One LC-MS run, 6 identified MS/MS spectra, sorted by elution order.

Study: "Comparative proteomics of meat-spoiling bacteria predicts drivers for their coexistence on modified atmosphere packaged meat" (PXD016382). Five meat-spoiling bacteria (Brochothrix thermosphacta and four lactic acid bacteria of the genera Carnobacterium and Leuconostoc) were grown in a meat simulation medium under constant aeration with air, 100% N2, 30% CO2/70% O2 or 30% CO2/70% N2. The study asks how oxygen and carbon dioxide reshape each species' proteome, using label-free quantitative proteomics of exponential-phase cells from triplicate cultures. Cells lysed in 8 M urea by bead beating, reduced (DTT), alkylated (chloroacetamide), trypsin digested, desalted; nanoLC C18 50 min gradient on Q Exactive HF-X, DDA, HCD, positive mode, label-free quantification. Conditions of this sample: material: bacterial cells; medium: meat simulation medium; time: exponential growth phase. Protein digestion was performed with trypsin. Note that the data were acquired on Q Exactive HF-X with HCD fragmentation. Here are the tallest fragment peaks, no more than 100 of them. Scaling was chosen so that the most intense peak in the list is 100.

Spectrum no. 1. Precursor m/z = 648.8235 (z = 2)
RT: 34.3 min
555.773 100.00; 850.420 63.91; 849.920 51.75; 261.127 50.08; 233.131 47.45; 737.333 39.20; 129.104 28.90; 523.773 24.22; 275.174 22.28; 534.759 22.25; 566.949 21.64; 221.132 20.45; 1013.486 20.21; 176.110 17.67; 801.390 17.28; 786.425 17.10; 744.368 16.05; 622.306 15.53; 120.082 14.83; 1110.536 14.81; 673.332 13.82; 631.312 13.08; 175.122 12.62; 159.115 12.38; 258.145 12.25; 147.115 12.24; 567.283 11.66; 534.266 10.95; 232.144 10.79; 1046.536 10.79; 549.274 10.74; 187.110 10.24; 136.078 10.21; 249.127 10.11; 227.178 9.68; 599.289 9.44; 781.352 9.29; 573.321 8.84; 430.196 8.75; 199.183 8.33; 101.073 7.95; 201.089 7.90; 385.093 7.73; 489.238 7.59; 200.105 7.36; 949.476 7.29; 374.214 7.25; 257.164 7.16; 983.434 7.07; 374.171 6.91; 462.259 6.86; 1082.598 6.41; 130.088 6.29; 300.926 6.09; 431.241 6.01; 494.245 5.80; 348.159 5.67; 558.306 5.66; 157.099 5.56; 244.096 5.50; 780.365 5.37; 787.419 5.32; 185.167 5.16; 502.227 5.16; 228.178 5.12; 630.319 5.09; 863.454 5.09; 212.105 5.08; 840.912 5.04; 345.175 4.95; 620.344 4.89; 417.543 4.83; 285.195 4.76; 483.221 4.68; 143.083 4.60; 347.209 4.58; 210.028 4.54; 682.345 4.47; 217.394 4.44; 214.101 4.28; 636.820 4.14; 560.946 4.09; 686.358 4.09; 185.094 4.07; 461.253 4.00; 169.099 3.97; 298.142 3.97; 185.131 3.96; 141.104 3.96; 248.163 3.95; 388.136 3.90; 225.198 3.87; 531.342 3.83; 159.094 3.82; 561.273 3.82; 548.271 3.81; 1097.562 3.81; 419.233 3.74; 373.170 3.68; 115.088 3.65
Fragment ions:
y9^2	555.773
y7	850.420
y6	737.333
y9-CH4SO^2	523.773
y8	1013.486
y7-CH4SO	786.425
y5	622.306
y9	1110.536
y6-CH4SO	673.332
y1	175.122
a2	159.115
y9-CH4SO	1046.536
b2	187.110
immonium Y	136.078
y10^2	599.289
immonium Q	101.073
internal PYID	489.238
internal PYI	374.214
y4	494.245
internal SPY	348.159
y5-CH4SO	558.306
y3	347.209
b2-H2O	169.099
ID: VSPYIDQM(ox)ATR, 0.99
Calculated monoisotopic mass: 1295.6180 Da

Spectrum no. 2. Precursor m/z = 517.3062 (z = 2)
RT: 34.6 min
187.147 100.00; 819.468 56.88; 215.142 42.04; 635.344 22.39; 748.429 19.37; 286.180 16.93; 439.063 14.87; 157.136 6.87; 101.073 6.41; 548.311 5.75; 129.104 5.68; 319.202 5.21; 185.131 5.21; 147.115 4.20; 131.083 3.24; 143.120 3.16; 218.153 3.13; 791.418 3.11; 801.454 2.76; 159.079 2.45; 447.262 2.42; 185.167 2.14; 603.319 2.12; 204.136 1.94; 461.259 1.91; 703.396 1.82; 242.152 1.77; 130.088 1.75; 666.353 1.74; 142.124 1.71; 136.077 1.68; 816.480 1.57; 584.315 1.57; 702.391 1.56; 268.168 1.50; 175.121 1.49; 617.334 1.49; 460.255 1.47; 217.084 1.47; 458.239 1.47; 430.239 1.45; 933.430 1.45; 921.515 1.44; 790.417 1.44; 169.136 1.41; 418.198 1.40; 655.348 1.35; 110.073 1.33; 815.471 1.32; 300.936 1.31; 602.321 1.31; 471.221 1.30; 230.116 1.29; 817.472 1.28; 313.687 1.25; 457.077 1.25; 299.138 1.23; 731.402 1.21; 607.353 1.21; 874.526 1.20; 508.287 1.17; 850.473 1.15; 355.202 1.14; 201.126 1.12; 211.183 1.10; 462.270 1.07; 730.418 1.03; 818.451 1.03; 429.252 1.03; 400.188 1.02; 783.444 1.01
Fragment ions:
a2	187.147
y8	819.468
b2	215.142
y6	635.344
y7	748.429
b3	286.180
internal LA-CO	157.136
immonium Q	101.073
y5	548.311
y1-H2O	129.104
y3	319.202
internal LA	185.131
y1	147.115
y2	218.153
y8-H2O	801.454
y4	447.262
y1-NH3	130.088
b3-H2O	268.168
y6-H2O	617.334
y4-NH3	430.239
internal STQT	418.198
internal TQ	230.116
y7-NH3	731.402
y2-NH3	201.126
y7-H2O	730.418
y4-H2O	429.252
ID: TLALSTQTAK, 0.99
Calculated monoisotopic mass: 1032.5815 Da

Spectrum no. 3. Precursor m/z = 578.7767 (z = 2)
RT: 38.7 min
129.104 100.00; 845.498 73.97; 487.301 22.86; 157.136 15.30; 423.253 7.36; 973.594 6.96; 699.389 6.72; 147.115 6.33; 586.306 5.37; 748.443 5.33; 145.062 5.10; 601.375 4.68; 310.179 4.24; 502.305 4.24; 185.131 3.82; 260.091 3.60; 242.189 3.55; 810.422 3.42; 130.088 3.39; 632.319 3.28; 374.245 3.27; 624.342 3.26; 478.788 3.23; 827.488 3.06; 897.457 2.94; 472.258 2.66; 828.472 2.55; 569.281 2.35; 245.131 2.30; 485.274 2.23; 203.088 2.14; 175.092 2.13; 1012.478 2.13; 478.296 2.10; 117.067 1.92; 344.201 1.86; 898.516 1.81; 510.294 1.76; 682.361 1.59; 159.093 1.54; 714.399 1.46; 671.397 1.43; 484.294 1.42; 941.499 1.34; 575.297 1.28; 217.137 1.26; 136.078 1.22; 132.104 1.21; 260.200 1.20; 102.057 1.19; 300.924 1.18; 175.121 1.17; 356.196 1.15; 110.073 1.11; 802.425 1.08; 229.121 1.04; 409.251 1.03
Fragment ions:
y1-H2O	129.104
y1	147.115
b2	145.062
y2	310.179
b3	260.091
y6	810.422
y1-NH3	130.088
y5	624.342
y7	897.457
y8	1012.478
a2	117.067
y4	510.294
immonium W	159.093
immonium Y	136.078
y3	409.251
ID: SGDSWNTVYK, 0.90
Calculated monoisotopic mass: 1155.5197 Da
Likely also present: AIKPFVQNIK [z=2] - b2 185.131, y2 260.200, y3 374.245, y4 502.305, y5 601.375, y6 748.443, y7 845.498, y8 973.594

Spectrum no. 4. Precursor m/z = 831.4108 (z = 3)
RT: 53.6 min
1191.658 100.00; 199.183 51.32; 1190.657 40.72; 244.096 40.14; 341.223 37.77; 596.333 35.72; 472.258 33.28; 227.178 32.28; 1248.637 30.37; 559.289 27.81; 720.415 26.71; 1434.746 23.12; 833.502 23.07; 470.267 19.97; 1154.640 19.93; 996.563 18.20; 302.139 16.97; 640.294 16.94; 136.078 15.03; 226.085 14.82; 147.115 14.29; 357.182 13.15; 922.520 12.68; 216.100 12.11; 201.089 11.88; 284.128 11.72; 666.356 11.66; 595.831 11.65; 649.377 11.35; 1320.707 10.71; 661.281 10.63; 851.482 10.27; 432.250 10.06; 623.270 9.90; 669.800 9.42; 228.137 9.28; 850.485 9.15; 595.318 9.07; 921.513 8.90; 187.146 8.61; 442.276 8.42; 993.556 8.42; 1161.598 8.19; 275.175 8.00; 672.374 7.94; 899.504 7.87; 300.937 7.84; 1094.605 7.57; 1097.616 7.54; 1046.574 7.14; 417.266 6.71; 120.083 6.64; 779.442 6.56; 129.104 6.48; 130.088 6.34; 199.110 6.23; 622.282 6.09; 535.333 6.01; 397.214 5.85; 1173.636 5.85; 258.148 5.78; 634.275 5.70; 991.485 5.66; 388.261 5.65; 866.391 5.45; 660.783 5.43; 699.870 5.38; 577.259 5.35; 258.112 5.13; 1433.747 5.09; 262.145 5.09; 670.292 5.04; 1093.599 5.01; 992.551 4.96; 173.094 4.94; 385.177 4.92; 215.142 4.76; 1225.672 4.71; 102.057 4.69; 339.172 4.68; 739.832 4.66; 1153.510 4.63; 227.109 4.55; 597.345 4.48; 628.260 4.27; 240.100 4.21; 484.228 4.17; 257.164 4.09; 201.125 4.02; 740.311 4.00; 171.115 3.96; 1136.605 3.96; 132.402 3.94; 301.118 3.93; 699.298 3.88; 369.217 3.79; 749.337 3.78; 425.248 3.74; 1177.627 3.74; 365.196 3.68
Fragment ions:
y6	720.415
y7	833.502
y10	1154.640
y8	996.563
b6	640.294
immonium Y	136.078
y1	147.115
y5	649.377
b13-NH3^2	661.281
b6-NH3	623.270
b13^2	669.800
b2	228.137
y2	275.175
y9	1097.616
immonium F	120.083
y1-H2O	129.104
y1-NH3	130.088
b6-H2O	622.282
y4	535.333
y2-NH3	258.148
b12^2	634.275
y18-H2O^2	991.485
y3	388.261
b8	866.391
b11^2	577.259
internal PETG	385.177
y11	1225.672
immonium E	102.057
b15-H2O^2	739.832
b11	1153.510
b9^2	484.228
y2-H2O	257.164
b15-NH3^2	740.311
internal GEN	301.118
b3	365.196
ID: QVHGAM(ox)PETGENAGTYLANFLQK, 0.99
Calculated monoisotopic mass: 2491.1802 Da

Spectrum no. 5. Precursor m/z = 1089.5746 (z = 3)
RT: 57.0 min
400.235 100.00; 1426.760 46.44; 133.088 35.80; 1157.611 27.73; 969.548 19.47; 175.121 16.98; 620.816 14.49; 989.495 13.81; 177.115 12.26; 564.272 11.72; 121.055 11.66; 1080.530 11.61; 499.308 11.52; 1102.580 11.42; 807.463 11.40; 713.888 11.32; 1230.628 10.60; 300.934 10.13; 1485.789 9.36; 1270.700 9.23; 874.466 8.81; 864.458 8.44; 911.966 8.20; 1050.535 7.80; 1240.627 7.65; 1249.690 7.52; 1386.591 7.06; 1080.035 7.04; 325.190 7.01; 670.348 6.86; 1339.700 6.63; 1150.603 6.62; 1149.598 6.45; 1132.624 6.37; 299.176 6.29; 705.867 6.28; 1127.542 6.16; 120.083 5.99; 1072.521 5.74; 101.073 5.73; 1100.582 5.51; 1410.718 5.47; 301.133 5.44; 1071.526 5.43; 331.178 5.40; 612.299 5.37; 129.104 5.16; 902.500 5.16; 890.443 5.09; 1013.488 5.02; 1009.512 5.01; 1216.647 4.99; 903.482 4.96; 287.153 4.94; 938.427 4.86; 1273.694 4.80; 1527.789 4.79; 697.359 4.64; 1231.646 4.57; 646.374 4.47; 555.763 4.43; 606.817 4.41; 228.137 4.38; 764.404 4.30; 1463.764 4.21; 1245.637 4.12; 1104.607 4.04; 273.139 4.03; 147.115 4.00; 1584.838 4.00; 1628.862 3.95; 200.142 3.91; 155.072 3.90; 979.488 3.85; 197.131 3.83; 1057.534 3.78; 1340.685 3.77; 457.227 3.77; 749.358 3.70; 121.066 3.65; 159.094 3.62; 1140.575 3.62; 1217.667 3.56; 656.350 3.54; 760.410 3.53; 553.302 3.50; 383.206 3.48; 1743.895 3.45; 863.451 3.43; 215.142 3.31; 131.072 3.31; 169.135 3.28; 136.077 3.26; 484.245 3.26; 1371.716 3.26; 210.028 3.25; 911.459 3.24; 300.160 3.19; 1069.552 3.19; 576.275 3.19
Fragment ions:
y3	400.235
y12	1426.760
y1	175.121
b10^2	620.816
y8	989.495
b9^2	564.272
y4	499.308
y9	1102.580
y12^2	713.888
y10	1230.628
y7	874.466
b16-H2O^2	911.966
b10	1240.627
internal PVQ	325.190
b11^2	670.348
b11	1339.700
b12^2	705.867
b9	1127.542
immonium F	120.083
immonium Q	101.073
b12	1410.718
b2	301.133
b10-NH3^2	612.299
b8	1013.488
y13	1527.789
b12-NH3^2	697.359
y5	646.374
b9-NH3^2	555.763
y10-H2O^2	606.817
internal NL	228.137
y13^2	764.404
b22-NH3^2	1245.637
a2	273.139
y14	1628.862
internal NL-CO	200.142
internal PV	197.131
immonium W	159.094
y11-H2O^2	656.350
y6	760.410
internal PVQID	553.302
y3-NH3	383.206
y15	1743.895
y15-H2O^2	863.451
internal PV-CO	169.135
internal ALD	300.160
ID: NWNKENNLNIVALDTTPVQIDNNFVPQR, 0.99
Calculated monoisotopic mass: 3265.6480 Da
Protein: Acetolactate synthase AlsS (alsS, A0ABS7V238)

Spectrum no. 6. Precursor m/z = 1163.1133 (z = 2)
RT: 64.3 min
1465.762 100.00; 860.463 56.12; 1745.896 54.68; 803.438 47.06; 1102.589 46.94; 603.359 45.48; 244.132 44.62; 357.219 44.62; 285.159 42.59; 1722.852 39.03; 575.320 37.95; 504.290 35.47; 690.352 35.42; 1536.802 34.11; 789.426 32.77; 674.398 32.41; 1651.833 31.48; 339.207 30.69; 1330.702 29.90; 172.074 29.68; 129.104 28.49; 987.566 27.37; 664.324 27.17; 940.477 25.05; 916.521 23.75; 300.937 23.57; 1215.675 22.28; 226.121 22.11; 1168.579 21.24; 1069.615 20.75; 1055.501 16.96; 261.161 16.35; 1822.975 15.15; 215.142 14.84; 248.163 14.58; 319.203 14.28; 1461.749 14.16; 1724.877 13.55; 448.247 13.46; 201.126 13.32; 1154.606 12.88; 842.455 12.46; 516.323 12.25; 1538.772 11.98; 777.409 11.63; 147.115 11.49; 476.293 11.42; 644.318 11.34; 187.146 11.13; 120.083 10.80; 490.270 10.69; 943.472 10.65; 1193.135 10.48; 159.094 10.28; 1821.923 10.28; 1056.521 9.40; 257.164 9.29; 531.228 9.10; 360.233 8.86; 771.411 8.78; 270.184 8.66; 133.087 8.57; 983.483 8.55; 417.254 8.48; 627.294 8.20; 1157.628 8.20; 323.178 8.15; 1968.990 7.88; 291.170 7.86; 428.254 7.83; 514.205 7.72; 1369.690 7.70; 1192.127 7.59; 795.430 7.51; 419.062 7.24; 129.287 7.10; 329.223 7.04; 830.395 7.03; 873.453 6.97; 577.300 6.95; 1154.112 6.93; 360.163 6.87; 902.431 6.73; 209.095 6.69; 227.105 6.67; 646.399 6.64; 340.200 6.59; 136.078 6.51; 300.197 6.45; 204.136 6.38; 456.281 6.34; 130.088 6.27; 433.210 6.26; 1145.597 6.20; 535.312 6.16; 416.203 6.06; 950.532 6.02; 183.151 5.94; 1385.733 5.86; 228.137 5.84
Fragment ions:
y13	1465.762
b8	860.463
b5	603.359
b2	244.132
b3	357.219
y16	1722.852
b4	504.290
y14	1536.802
b7	789.426
b6	674.398
y15	1651.833
b3-H2O	339.207
y1-H2O	129.104
y6	664.324
y8	940.477
b2-H2O	226.121
y10	1168.579
y9	1055.501
internal IF	261.161
y2	248.163
y3	319.203
y4	448.247
internal SI	201.126
prec-NH3^2	1154.606
b8-H2O	842.455
y7	777.409
y1	147.115
a4	476.293
immonium F	120.083
y17	1821.923
internal IFV	360.233
b7-H2O	771.411
b11	1157.628
y18	1968.990
a3	329.223
prec-H2O^2	1154.112
b2-NH3	227.105
a6	646.399
immonium Y	136.078
y1-NH3	130.088
b13	1385.733
ID: DKIFVADAPSILDYLSEEATK, 0.99
Calculated monoisotopic mass: 2324.1788 Da